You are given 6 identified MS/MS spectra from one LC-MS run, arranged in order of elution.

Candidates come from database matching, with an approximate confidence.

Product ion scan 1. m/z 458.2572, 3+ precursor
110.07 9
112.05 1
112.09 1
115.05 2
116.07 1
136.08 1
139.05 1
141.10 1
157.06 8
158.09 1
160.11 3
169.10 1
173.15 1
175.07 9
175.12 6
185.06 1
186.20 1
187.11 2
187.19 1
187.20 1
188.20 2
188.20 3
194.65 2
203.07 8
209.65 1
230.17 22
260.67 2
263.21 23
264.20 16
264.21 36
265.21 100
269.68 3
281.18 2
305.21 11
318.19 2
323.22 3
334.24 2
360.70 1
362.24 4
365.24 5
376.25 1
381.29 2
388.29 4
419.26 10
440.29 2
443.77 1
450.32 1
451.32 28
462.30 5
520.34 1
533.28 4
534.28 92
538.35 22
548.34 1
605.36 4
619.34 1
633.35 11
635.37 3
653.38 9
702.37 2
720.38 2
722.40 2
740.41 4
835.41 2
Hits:
- [TMTpro]-GGDVSDSK[TMTpro], probability 99%
Modifications: a TMTpro tag on the N-terminus and a TMTpro tag on K8; Chemical formula: C45[13C]14H99N11[15N]4O21; Calculated monoisotopic mass: 1371.7491 Da; Bond coverage: 7 of 7
Annotated peaks: 451.32 is y1+ +K[TMTpro], 538.35 is y2+ +S, 269.68 is y2++, 653.38 is y3+ +D, 740.41 is y4+ +S, 362.24 is b1+ +[TMTpro]-G, 419.26 is b2+ +G, 534.28 is b3+ +D, 633.35 is b4+ +V, 720.38 is b5+ +S, 835.41 is b6+ +D, 520.34 is y2-H2O+, 260.67 is y2-H2O++, 635.37 is y3-H2O+, 318.19 is y3-H2O++, 722.40 is y4-H2O+, 702.37 is b5-H2O+, 334.24 is a1+, 605.36 is a4+, 305.21 is intact tag

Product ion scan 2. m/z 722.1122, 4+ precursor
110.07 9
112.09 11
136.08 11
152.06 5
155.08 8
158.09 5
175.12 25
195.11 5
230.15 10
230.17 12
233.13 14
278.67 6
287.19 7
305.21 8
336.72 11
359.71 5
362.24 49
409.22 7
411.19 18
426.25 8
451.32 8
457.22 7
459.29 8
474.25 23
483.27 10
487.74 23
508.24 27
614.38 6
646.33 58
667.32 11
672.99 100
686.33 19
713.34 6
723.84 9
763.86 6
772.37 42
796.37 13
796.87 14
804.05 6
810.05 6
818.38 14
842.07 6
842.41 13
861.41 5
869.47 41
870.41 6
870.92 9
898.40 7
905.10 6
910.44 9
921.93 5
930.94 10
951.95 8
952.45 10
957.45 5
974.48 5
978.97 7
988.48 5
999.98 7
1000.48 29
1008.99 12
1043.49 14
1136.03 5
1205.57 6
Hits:
- [TMTpro]-GPPPTDPYGRPPPYDRGDYGPPGR, probability 90%
Modifications: a TMTpro tag on the N-terminus; Chemical formula: C124[13C]7H190N34[15N]2O38; Calculated monoisotopic mass: 2884.4217 Da; Bond coverage: 11 of 23
Annotated peaks: 175.12 is y1+ +R, 426.25 is y4+ +PPG, 483.27 is y5+ +G, 646.33 is y6+ +Y, 818.38 is y8+ +GD, 974.48 is y9+ +R, 487.74 is y9++, 723.84 is y13++, 772.37 is y14++ +P, 1008.99 is y18++, 672.99 is y18+++, 842.07 is y23+++, 362.24 is b1+ +[TMTpro]-G, 459.29 is b2+ +P, 869.47 is b6+, 158.09 is y1-NH3+, 409.22 is y4-NH3+, 957.45 is y9-NH3+, 763.86 is y14-NH3++, 870.41 is y16-NH3++, 951.95 is y17-NH3++, 999.98 is y18-H2O++, 1000.48 is y18-NH3++, 1205.57 is y22-NH3++, 155.08 is int(GP), 195.11 is int(PP), 411.19 is int(PPTD), 474.25 is int(PYGR), 508.24 is int(PPPTD), 686.33 is int(PPYDRG), 112.09 is immonium R-NH3, 136.08 is immonium Y, 305.21 is intact tag, 842.41 is y23+++ iso1, 870.92 is y16-NH3++ iso1, 952.45 is y17-NH3++ iso1

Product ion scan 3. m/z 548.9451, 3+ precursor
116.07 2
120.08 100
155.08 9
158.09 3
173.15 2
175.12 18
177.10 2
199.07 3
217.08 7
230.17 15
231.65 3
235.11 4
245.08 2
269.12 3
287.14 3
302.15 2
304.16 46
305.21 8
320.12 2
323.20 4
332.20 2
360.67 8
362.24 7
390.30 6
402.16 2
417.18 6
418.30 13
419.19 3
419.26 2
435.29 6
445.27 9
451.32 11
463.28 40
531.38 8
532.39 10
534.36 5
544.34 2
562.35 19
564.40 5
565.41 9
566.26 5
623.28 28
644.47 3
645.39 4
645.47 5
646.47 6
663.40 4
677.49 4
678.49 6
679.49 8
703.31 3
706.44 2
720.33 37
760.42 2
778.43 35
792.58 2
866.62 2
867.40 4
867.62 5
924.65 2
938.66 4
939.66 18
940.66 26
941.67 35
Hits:
- [TMTpro]-GTVTDFPGFDER, probability 99%
Modifications: a TMTpro tag on the N-terminus; Chemical formula: C67[13C]7H110N16[15N]2O24; Calculated monoisotopic mass: 1643.8116 Da; Bond coverage: 11 of 11
Annotated peaks: 175.12 is y1+ +R, 304.16 is y2+ +E, 419.19 is y3+ +D, 566.26 is y4+ +F, 623.28 is y5+ +G, 720.33 is y6+ +P, 360.67 is y6++, 867.40 is y7+ +F, 362.24 is b1+ +[TMTpro]-G, 463.28 is b2+ +T, 562.35 is b3+ +V, 663.40 is b4+ +T, 778.43 is b5+ +D, 158.09 is y1-NH3+, 287.14 is y2-NH3+, 402.16 is y3-NH3+, 703.31 is y6-NH3+, 445.27 is b2-H2O+, 544.34 is b3-H2O+, 645.39 is b4-H2O+, 760.42 is b5-H2O+, 435.29 is a2+, 534.36 is a3+, 155.08 is int(PG), 199.07 is int(TD-H2O), 217.08 is int(TD), 245.08 is int(DE), 302.15 is int(FPG), 320.12 is int(GFD), 417.18 is int(DFPG), 120.08 is immonium F, 305.21 is intact tag

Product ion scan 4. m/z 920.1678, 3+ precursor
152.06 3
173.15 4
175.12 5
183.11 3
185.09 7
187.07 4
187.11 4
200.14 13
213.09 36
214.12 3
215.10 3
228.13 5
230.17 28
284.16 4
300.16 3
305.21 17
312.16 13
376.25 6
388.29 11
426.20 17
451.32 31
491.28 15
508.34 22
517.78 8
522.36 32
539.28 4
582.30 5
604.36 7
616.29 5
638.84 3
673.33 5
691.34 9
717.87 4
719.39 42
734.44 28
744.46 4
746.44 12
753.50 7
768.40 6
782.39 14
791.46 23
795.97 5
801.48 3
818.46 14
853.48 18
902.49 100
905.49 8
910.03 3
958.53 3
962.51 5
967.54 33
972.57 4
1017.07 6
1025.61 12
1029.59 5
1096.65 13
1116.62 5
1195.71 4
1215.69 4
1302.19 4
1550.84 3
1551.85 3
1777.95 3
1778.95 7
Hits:
- [TMTpro]-SREELDELTGEVAGGGTPLLIAAR, probability 90%
Modifications: a TMTpro tag on the N-terminus; Chemical formula: C112[13C]7H201N31[15N]2O41; Calculated monoisotopic mass: 2757.4833 Da; Bond coverage: 9 of 23
Annotated peaks: 175.12 is y1+ +R, 753.50 is y7+, 1025.61 is y11+, 1096.65 is y12+ +A, 1195.71 is y13+ +V, 517.78 is b6++, 582.30 is b7++ +E, 638.84 is b8++ +L, 717.87 is b10++ +TG, 782.39 is b11++ +E, 902.49 is b5-NH3+, 228.13 is int(VAG), 300.16 is int(EVA), 305.21 is intact tag

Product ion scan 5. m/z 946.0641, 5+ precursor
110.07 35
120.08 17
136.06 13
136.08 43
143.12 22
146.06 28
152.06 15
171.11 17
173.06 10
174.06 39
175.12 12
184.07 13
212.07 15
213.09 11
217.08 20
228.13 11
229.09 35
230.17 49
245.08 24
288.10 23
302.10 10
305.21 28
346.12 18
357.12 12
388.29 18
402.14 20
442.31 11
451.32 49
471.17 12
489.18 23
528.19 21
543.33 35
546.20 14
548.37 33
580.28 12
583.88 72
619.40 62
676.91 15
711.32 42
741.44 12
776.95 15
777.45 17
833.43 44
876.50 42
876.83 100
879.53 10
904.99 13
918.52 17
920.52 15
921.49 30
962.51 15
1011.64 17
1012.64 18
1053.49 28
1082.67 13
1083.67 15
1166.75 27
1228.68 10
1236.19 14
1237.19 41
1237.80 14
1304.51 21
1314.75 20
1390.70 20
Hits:
- [Acetyl]-MNNSGYSDAGLGLGDETDEMPSTEK[TMTpro]DLAEDAPWK[TMTpro]K[TMTpro], probability 90%
Modifications: acetylation on the N-terminus, a TMTpro tag on K25, a TMTpro tag on K34 and a TMTpro tag on K35; Chemical formula: C184[13C]21H320N44[15N]6O72S2; Calculated monoisotopic mass: 4725.2884 Da; Bond coverage: 13 of 34
Annotated peaks: 451.32 is y1+ +K[TMTpro], 442.31 is y2++ +K[TMTpro], 1166.75 is y4+ +PW, 583.88 is y4++, 1237.80 is y5+ +A, 619.40 is y5++, 676.91 is y6++ +D, 741.44 is y7++ +E, 776.95 is y8++ +A, 876.50 is y15+++, 174.06 is b1+ +[Acetyl]-M, 288.10 is b2+ +N, 402.14 is b3+ +N, 489.18 is b4+ +S, 546.20 is b5+ +G, 471.17 is b4-H2O+, 528.19 is b5-H2O+, 146.06 is a1+, 228.13 is int(GLG), 302.10 is int(GDE), 346.12 is int(DET), 962.51 is int(PSTEK[TMTpro]D), 136.08 is immonium Y, 305.21 is intact tag, 777.45 is y8++ iso1, 876.83 is y15+++ iso1

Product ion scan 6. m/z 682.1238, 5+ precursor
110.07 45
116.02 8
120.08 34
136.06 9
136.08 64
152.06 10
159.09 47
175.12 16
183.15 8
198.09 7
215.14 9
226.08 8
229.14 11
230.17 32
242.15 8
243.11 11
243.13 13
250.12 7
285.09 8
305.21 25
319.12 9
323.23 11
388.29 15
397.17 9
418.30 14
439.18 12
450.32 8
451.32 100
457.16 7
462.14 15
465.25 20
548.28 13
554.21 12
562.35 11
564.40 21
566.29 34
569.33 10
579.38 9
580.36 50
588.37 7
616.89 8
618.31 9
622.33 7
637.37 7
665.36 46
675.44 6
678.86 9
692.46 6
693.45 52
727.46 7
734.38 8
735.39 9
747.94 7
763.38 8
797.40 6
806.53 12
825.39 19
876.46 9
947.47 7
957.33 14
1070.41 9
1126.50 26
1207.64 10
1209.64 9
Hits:
- [TMTpro]-C[Carbamidomethyl]TVC[Carbamidomethyl]WDPPEDDGGC[Carbamidomethyl]EIQNYILEK[TMTpro], probability 90%
Modifications: a TMTpro tag on the N-terminus, carbamidomethylation on C1, carbamidomethylation on C4, carbamidomethylation on C14 and a TMTpro tag on K23; Chemical formula: C134[13C]14H226N32[15N]4O49S3; Calculated monoisotopic mass: 3405.5813 Da; Bond coverage: 9 of 22
Annotated peaks: 451.32 is y1+ +K[TMTpro], 580.36 is y2+ +E, 693.45 is y3+ +L, 806.53 is y4+ +I, 465.25 is b1+ +[TMTpro]-C[Carbamidomethyl], 566.29 is b2+ +T, 665.36 is b3+ +V, 825.39 is b4+ +C[Carbamidomethyl], 1126.50 is b6+ +WD, 562.35 is y2-H2O+, 675.44 is y3-H2O+, 548.28 is b2-H2O+, 637.37 is a3+, 797.40 is a4+, 215.14 is int(EI-CO), 242.15 is int(IQ), 243.11 is int(QN), 243.13 is int(EI), 439.18 is int(DPPE), 457.16 is int(PEDD), 462.14 is int(C[Carbamidomethyl]WD), 554.21 is int(PPEDD), 136.08 is immonium Y, 159.09 is immonium W, 305.21 is intact tag

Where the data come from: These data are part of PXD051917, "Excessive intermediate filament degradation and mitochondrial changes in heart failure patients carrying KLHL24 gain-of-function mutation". The biological material was derived from Homo sapiens. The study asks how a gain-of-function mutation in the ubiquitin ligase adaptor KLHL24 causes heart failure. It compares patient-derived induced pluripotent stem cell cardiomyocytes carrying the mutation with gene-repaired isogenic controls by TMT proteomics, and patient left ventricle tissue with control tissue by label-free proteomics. Proteins were proteolysed with trypsin. The peptide ions were fragmented by HCD; the mass spectrometer was Orbitrap Exploris 480.